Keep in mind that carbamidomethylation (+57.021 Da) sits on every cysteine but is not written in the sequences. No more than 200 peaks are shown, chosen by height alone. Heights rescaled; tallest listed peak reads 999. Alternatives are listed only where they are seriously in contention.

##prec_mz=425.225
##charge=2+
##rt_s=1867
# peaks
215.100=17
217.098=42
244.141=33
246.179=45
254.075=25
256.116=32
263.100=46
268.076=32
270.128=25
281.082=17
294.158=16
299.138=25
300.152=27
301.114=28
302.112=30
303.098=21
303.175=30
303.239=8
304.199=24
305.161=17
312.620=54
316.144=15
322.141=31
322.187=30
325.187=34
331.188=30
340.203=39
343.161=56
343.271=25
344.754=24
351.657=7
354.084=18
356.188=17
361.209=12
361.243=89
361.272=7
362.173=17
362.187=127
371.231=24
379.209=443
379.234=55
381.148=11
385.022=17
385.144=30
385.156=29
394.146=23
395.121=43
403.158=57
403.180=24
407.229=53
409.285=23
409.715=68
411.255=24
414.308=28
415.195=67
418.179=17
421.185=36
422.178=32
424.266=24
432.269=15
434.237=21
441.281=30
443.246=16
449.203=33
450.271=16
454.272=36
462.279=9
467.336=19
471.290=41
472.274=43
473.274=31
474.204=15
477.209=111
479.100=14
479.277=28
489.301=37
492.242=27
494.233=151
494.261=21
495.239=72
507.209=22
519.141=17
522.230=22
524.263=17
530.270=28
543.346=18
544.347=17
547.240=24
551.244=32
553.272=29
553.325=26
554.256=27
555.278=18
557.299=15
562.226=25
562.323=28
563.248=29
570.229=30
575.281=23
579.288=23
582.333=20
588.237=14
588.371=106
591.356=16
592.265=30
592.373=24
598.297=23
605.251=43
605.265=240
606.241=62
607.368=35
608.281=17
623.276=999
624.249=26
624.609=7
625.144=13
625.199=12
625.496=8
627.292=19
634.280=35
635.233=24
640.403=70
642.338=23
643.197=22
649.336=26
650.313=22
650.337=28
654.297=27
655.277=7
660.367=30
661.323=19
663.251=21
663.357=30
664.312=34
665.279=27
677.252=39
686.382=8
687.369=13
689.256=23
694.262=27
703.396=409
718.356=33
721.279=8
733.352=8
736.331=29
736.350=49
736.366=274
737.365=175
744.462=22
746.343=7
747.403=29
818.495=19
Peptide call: LIEDGFR 99%
Modifications: none | Molecular formula: C38H60N10O12 | Theoretical neutral mass: 848.4392 Da | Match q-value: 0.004 | From protein: NAD-specific glutamate dehydrogenase GdhZ (gdhZ, A0A0H3C571) | Species: Caulobacter vibrioides | Observed mass: 848.435 Da
Matched peaks:
  305.161 y2-NH3
  322.187 y2
  362.187 y3-NH3
  379.209 y3
  477.209 y4-NH3
  494.233 y4
  495.239 y4 isotope
  605.265 y5-H2O
  606.241 y5-NH3
  623.276 y5
  718.356 y6-H2O
  736.366 y6
  737.365 y6 isotope

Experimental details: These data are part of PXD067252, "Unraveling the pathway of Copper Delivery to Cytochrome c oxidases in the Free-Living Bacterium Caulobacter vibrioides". Sample species: Caulobacter vibrioides NA1000. Sample conditions: strain: NA1000; material: whole cells. Digestion protease: trypsin. Measurements were performed with timsTOF Pro as the instrument.